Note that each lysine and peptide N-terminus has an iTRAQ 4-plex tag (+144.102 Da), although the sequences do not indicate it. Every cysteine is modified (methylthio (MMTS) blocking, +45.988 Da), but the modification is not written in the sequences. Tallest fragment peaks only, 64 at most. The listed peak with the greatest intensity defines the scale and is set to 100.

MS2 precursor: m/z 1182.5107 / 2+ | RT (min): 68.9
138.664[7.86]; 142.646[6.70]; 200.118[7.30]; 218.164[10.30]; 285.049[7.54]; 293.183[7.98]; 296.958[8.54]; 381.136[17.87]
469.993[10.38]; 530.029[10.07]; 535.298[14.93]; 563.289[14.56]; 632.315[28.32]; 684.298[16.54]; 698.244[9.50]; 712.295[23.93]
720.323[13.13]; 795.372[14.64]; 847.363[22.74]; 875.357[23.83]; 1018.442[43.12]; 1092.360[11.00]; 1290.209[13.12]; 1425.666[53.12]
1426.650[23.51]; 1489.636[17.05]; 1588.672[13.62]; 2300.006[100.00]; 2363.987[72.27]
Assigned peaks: 381.136 y3 | 720.323 y6 | 1018.442 y9 | 1489.636 y14 | 563.289 b4 | 712.295 b5 | 875.357 b6 | 1425.666 y14-CH4SO | 218.164 a1 | 535.298 a4 | 684.298 a5 | 847.363 a6 | 2363.987 precursor
Sequence: TGPYCYPGM[Oxidation]GLPSNPLEGCR
Certainty: 0.90
Modifications: oxidation on M9 | Molecular formula: C97[13C]3H154N25[15N]O30S5 | Explained intensity: 55% | Observed mass: 2363.007 Da | Order taken from the database: T1-Y4, P7-L11, P12-N14, P15-E17, G18-R20

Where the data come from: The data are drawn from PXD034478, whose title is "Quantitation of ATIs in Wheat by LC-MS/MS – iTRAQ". Organisms in this study: Triticum aestivum and Triticum turgidum subsp. durum. Sample details: material: wholemeal flour (grain); extract: total extractable protein (50% 1-propanol, Tris-HCl, DTT), tryptic peptides; itraq mix: control cultivar (114, 116) and ATI-silenced line (115, 117). Digest: trypsin. Data were collected on Q Exactive HF.